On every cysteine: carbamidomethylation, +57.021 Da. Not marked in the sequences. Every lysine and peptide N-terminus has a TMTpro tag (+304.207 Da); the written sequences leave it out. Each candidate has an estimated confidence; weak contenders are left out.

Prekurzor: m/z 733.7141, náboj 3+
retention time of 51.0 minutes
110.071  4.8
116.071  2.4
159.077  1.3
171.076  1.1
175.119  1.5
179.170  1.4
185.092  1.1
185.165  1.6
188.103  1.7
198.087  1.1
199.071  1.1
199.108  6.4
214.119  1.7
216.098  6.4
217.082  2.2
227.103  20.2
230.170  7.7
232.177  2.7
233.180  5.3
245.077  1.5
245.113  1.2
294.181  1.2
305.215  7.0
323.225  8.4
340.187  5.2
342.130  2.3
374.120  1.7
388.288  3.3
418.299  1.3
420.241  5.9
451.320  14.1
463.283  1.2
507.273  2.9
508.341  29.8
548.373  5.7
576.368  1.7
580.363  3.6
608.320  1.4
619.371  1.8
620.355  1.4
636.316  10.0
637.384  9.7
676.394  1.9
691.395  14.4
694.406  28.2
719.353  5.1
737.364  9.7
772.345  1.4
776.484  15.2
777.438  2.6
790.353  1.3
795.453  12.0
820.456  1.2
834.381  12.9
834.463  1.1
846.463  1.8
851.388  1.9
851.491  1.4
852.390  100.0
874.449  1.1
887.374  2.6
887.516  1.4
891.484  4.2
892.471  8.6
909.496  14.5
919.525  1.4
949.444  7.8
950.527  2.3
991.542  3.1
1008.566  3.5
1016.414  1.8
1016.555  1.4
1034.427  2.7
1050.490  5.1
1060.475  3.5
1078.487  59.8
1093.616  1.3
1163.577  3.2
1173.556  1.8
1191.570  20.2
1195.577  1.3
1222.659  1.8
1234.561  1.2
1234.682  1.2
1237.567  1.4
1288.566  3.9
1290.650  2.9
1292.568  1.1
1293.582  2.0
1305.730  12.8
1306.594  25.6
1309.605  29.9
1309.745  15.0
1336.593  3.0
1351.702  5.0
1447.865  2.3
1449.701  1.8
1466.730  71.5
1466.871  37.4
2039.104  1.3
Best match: DSETDPELVNTGEGK [99%]
Elemental formula: C80[13C]14H153N19[15N]4O36; Share of listed intensity explained: 57%; Bonds covered: 14 of 14
Explained peaks:
159.08 → internal TG
188.10 → internal NT-CO
198.09 → internal NT-H2O
199.07 → internal SE-H2O
199.11 → internal PE-CO
214.12 → internal VN
216.10 → internal NT
217.08 → internal SE
227.10 → internal PE
305.22 → tag ion
340.19 → internal PEL
342.13 → internal DPE
420.24 → b1
451.32 → y1
507.27 → b2
508.34 → y2
608.32 → a3
619.37 → y3-H2O
620.36 → y3-NH3
636.32 → b3
637.38 → y3
676.39 → y4-H2O
694.41 → y4
719.35 → b4-H2O
737.36 → b4
777.44 → y5-H2O
795.45 → y5
834.38 → b5-H2O
852.39 → b5
891.48 → y6-H2O
892.47 → y6-NH3
909.50 → y6
949.44 → b6
991.54 → y7-NH3
1008.57 → y7
1050.49 → a7
1060.48 → b7-H2O
1078.49 → b7
1163.58 → a8
1173.56 → b8-H2O
1191.57 → b8
1290.65 → b9

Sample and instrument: Derived from Rattus norvegicus. Sample details: material: hippocampus; time: aged (70 weeks old at start); tmt mix: ethanol gavage and water gavage rats; fraction: 6. Digestion enzyme: trypsin. Spectra were acquired on Q Exactive HF.